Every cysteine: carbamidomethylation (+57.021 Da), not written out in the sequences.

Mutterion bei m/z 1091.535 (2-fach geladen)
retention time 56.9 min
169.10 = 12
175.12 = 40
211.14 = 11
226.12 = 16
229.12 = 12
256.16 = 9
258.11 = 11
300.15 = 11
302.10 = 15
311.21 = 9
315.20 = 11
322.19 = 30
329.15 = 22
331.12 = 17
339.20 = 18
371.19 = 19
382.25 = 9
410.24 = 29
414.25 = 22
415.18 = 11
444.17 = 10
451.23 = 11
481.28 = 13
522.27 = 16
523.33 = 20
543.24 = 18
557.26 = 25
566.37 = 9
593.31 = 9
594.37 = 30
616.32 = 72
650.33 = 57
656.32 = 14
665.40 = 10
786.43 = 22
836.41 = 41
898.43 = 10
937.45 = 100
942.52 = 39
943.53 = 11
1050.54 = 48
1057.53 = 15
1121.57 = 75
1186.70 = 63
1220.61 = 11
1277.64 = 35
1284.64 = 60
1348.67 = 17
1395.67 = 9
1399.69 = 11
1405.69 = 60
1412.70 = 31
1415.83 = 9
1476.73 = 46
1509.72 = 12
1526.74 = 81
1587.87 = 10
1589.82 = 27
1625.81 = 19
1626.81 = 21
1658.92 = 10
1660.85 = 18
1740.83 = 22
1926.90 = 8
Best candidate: AAIDADVNQYAITWGAAEFR [very high, 99%]
Modified residues: none; Formula: C98H144N26O31; Calculated mass: 2181.0491 Da; Explained intensity: 53%; Bonds covered: 17 of 19; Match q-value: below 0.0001; Measured neutral mass: 2181.055 Da
Identified fragments:
937.45  y8
1526.74  y13
1121.57  y10
1284.64  y11
650.33  y6
1050.54  y9
836.41  y7
175.12  y1
1412.70  y12
322.19  y2
557.26  b6
329.15  int(DVN)
1740.83  y15
1626.81  y14+i
1625.81  y14
371.19  b4
522.27  y4
302.10  int(DAD)
656.32  b7
229.12  int(ID)
1509.72  y13-17
415.18  int(IDAD)
300.15  int(AID)
451.23  y3
898.43  b9
256.16  b3
1395.67  y12-17
593.31  y5
1926.90  y17

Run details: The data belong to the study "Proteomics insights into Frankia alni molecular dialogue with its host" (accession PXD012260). Organism of origin: Frankia alni ACN14a. Experimental condition: strain: ACN14a. The proteins underwent trypsin digestion. Tandem mass spectra were obtained on Q Exactive.